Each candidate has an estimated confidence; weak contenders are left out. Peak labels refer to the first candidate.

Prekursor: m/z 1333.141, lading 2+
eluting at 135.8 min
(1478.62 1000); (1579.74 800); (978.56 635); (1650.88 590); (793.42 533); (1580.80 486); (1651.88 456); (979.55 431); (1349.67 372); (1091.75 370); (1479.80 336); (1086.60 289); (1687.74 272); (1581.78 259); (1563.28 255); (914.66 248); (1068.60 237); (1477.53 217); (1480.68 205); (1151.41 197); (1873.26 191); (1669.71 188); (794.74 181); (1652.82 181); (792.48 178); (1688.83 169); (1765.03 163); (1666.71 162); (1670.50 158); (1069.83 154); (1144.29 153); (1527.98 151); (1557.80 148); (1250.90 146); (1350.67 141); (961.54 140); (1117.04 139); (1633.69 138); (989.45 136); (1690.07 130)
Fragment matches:
y7 793.42
y9-NH3 961.54
y9 978.56
y9 isotope 979.55
b9-H2O 1068.60
b9 1086.60
y10 1091.75
y12 1349.67
y12 isotope 1350.67
y13 1478.62
y13 isotope 1479.80
y14 1579.74
y14 isotope 1580.80
y15 1650.88
y15 isotope 1651.88
b14-H2O 1669.71
b14 1687.74
b14 isotope 1688.83
Ranking:
1) LYSFFEDLATEEELGQSM(ox)IDLAK, 0.90
Modified residues: oxidation on M18
Share of listed intensity explained: 66%
Bond coverage: 7 of 22
Species: Bdellovibrio bacteriovorus
Neutral mass: 2664.267 Da
Order taken from the database: L1-L8, G15-Q16, S17-K23

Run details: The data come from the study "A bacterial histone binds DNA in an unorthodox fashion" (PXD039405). Proteolytic enzyme: trypsin. The fragments were produced by CID. Fragment tolerance: 0.5 m/z.